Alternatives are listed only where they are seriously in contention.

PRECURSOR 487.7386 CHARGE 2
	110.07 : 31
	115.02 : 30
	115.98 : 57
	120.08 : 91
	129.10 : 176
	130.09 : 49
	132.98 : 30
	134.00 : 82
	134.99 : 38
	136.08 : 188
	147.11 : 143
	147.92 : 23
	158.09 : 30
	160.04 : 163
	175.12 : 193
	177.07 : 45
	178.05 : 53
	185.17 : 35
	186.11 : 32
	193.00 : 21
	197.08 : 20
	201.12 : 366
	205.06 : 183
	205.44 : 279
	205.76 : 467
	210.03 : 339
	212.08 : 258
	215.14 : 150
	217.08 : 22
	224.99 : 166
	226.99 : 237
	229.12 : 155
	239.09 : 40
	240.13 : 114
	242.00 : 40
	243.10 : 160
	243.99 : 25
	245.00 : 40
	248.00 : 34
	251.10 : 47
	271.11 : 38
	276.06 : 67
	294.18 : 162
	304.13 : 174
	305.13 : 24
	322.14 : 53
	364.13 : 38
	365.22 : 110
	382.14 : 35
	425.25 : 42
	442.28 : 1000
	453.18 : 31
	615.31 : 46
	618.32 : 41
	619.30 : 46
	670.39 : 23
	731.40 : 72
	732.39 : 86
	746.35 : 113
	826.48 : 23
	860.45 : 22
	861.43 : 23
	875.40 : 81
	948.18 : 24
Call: VEMSYAFK - 99%
Calculated monoisotopic mass: 973.4579 Da
Matched intensity: 25%
Cleavages seen: 6 of 7
Protein: DNA-directed RNA polymerase subunit beta (PF1564, Q8U0M3)
Species: Pyrococcus furiosus
Residues the ladder does not order: S4-Y5
Labelled peaks: 201.12 is a2; 136.08 is immonium Y; 129.10 is y1-H2O; 294.18 is y2; 229.12 is b2; 147.11 is y1; 746.35 is y6; 365.22 is y3; 120.08 is immonium F; 875.40 is y7; 322.14 is SYA internal; 130.09 is y1-NH3; 615.31 is y5; 453.18 is MSYA internal

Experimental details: The sample derives from Pyrococcus furiosus. The digestion used trypsin. The experiment used Q Exactive HF as its mass spectrometer.